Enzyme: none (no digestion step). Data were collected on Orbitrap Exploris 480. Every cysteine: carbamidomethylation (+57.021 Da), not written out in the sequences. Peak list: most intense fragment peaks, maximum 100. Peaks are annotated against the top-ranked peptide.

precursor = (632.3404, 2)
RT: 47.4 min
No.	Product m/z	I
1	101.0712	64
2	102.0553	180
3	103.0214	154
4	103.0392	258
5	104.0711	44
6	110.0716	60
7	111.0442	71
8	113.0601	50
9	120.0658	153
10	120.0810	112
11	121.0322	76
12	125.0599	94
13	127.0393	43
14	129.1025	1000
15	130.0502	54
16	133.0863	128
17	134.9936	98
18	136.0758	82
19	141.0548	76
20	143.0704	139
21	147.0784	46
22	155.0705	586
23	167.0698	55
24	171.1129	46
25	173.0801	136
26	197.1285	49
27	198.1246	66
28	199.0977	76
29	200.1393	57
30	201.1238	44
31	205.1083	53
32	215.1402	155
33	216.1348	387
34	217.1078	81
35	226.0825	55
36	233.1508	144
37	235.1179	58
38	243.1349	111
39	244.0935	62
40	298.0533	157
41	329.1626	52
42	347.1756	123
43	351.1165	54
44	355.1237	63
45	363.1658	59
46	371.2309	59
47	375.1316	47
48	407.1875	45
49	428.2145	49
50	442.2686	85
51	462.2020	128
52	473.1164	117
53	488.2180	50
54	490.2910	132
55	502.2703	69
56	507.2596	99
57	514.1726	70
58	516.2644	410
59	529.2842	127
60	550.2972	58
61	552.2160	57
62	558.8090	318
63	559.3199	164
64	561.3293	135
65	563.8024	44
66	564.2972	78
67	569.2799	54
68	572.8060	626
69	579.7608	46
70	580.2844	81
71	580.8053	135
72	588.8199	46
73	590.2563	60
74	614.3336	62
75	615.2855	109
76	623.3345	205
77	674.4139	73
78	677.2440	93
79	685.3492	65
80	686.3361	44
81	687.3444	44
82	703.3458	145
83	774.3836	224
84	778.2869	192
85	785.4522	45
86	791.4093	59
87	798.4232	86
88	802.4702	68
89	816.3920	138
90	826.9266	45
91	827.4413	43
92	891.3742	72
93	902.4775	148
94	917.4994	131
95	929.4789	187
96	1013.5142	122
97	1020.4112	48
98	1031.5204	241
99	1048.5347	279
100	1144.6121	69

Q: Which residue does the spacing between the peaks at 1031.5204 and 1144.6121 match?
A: The spacing comes out at 113.0917. That corresponds to leucine or isoleucine (L/I), residue mass 113.0841.

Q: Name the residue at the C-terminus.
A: Threonine, i.e. T.

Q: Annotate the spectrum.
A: y1 (120.07) | y2 (233.15) | y4 (490.29) | y5 (561.33) | y6 (674.41) | y7 (802.47) | y8 (917.50) | y9 (1048.53) | y10^2 (588.82) | b2 (216.13) | b3 (347.18) | b4 (462.20) | b5 (590.26) | b6 (703.35) | b7 (774.38) | b8 (902.48) | b9 (1031.52) | b9^2 (516.26) | b10 (1144.61) | b10^2 (572.81) | y1-H2O (102.06) | y2-H2O (215.14) | b2-H2O (198.12) | b3-H2O (329.16) | b9-H2O (1013.51) | b9-H2O^2 (507.26) | b10-H2O^2 (563.80) | b10-NH3^2 (564.30) | p-H2O^2 (623.33) | internal-KEL (371.23) | internal-MDQ (375.13) | internal-DQLA (428.21) | internal-LAKE (442.27) | internal-MDQL (488.22) | imm Q (101.07)

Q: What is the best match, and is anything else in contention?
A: SKMDQLAKELT (99%)

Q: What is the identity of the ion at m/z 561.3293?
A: m/z 561.3293 represents y5, namely the last 5 residues (AKELT), charge 1+.